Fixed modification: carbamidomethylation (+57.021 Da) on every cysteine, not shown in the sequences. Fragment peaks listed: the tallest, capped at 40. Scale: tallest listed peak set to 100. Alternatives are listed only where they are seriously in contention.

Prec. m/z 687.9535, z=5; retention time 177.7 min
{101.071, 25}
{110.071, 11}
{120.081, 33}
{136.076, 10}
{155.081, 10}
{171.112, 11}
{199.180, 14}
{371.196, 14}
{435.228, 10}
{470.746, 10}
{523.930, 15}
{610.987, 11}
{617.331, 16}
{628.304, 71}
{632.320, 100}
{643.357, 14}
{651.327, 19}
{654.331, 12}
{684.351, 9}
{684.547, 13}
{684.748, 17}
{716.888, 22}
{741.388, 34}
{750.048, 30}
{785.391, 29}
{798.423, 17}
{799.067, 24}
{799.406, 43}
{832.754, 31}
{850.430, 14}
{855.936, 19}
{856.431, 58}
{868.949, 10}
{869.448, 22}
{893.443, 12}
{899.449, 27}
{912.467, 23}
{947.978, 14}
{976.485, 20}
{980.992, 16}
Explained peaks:
617.331	y11(2+)
868.949	y15(2+)
912.467	y16(2+)
980.992	y17(2+)
654.331	y17(3+)
750.048	y20(3+)
799.067	y21(3+)
832.754	y22(3+)
856.431	y23(3+)
628.304	b5
741.388	b6
371.196	b6(2+)
869.448	b7
435.228	b7(2+)
470.746	b8(2+)
850.430	b15(2+)
684.351	parent-H2O(5+)
684.547	parent-NH3(5+)
101.071	immonium Q
110.071	immonium H
120.081	immonium F
684.748	parent-NH3(5+)+i
799.406	y21(3+)+i
ID: RQVEDLQATFSSIHSFQDLSSSILAQSRER
Reliability: probable
PTMs: none | Precursor error: +3.9 ppm | Matched intensity: 60% | Bonds covered: 10 of 29 | Precursor neutral mass: 3434.731 Da | Order not fixed by the main ion series: R1-D5, S11-I13, F16-L19, S20-R30

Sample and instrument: Derived from Homo sapiens. Experimental condition: material: prostate tissue (FFPE radical prostatectomy); extract: whole cell protein extract, SAX fractionated; method: Super-SILAC spike-in reference, Q Exactive. Protease used: trypsin. Fragmented using HCD.